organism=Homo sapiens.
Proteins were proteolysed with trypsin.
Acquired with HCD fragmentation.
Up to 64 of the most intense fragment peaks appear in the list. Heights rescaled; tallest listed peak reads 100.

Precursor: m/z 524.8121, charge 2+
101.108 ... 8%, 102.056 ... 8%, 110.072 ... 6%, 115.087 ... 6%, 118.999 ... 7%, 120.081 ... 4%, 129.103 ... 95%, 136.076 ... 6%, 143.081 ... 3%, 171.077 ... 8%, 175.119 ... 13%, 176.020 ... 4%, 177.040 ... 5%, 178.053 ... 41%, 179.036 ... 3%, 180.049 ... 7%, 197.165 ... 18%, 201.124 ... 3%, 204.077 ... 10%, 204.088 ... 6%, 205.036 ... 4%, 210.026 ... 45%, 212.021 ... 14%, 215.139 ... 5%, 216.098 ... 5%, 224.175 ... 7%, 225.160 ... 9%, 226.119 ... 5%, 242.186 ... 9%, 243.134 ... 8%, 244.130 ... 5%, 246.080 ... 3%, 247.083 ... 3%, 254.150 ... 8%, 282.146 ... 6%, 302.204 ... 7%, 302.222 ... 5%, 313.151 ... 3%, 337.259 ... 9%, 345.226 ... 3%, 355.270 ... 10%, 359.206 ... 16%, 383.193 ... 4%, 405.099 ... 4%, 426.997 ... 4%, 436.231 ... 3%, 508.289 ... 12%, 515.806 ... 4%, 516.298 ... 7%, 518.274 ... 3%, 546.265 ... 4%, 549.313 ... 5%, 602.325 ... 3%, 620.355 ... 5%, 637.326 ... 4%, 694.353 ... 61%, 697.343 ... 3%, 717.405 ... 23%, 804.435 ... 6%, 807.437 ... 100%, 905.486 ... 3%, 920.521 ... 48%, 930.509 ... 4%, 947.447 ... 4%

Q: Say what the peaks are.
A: 807.437: y7, 694.353: y6, 920.521: y8, 175.119: y1, 508.289: y4, 355.270: b3, 225.160: b2-NH3, 337.259: b3-H2O, 242.186: b2, 101.108: a1, 102.056: immonium E, 224.175: b2-H2O, 516.298: prec-NH3(2+), 136.076: immonium Y, 637.326: y5, 515.806: prec-H2O(2+), 345.226: y3

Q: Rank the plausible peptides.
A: KLIGEYGLR
Conf.: confident, 99%

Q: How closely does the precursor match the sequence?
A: Theoretical m/z = 524.8111, thus error = +1.9 ppm.

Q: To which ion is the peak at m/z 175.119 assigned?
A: The signal at m/z 175.119 corresponds to y1, namely the last residue (R), charge 1+.